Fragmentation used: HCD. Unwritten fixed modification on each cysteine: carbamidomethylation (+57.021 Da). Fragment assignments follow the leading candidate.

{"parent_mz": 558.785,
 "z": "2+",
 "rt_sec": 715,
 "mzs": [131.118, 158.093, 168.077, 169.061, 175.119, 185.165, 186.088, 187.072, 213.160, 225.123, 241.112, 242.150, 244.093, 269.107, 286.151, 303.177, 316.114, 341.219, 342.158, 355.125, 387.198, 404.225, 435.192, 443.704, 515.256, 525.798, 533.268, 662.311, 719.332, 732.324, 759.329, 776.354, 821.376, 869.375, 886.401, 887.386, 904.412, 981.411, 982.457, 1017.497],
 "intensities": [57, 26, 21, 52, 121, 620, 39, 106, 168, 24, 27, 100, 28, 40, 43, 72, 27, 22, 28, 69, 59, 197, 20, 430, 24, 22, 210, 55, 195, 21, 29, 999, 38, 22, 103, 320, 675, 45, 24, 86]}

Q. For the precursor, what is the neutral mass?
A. 1115.555 Da, the result of (m/z minus 1.00728) times 2.

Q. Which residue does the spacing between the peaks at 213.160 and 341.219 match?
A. The spacing comes out at 128.059. That corresponds to glutamine (Q), residue mass 128.059.

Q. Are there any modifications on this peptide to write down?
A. Nope.

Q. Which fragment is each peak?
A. [(175.119, "y1 +R"), (303.177, "y2 +Q"), (404.225, "y3 +T"), (533.268, "y4 +E"), (662.311, "y5 +E"), (719.332, "y6 +G"), (776.354, "y7 +G"), (904.412, "y8 +Q"), (1017.497, "y9 +L"), (213.160, "b2 +VL"), (341.219, "b3 +Q"), (158.093, "y1-NH3"), (286.151, "y2-NH3"), (387.198, "y3-NH3"), (515.256, "y4-H2O"), (759.329, "y7-NH3"), (886.401, "y8-H2O"), (887.386, "y8-NH3"), (443.704, "y8-H2O++"), (185.165, "a2"), (169.061, "internal-GE-H2O"), (186.088, "internal-QG"), (187.072, "internal-GE"), (242.150, "internal-LQ"), (244.093, "internal-GGE"), (316.114, "internal-GEE")]

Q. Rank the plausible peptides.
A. VLQGGEETQR [confident, 99%]